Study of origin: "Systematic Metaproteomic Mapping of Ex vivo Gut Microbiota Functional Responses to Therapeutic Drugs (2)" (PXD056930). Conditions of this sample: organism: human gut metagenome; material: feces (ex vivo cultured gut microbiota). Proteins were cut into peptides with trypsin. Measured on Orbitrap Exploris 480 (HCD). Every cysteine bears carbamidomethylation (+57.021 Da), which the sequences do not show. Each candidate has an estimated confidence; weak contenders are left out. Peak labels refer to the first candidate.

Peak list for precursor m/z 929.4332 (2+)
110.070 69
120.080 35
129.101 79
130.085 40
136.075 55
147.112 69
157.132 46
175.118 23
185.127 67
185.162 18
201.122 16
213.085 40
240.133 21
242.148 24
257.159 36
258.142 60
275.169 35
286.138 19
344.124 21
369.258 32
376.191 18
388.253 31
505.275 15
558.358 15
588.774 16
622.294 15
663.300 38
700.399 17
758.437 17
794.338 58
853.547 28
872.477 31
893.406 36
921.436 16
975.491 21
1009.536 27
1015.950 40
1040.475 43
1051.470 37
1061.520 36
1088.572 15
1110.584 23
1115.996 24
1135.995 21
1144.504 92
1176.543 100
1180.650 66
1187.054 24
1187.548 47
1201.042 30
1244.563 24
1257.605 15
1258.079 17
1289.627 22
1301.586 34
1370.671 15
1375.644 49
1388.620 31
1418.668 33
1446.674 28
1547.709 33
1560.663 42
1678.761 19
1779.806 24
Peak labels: 175.118 = y1, 376.191 = y4, 663.300 = y7, 794.338 = y8, 893.406 = y9, 1040.475 = y10, 1187.548 = y11, 1244.563 = y12, 1301.586 = y13, 1388.620 = y14, 1560.663 = y16, 185.127 = b2, 157.132 = a2, 286.138 = int LGD, 120.080 = imm. F
Best candidate: ALLGDSGGFFVMGTEGSGR (prob. 90%)
Modified residues: none
Calculated monoisotopic mass: 1856.8727 Da
Mass error: -11.2 ppm
Precursor neutral mass: 1856.852 Da
Order taken from the database: A1-L2, G4-D5, G13-E15, G16-G18
Likely interfering peptide: IVRPETSYDDLEEMTHNAEGILQK, charge 3, m/z 930.12; its peaks: 147.112 = y1, 275.169 = y2, 369.258 = b3, 388.253 = y3, 558.358 = y5, 758.437 = y7, 872.477 = y8, 1009.536 = y9, 1061.520 = b9, 1110.584 = y10, 1176.543 = b10, 1289.627 = b11, 1370.671 = y12, 1418.668 = b12, 1547.709 = b13, 1678.761 = b14, 1779.806 = b15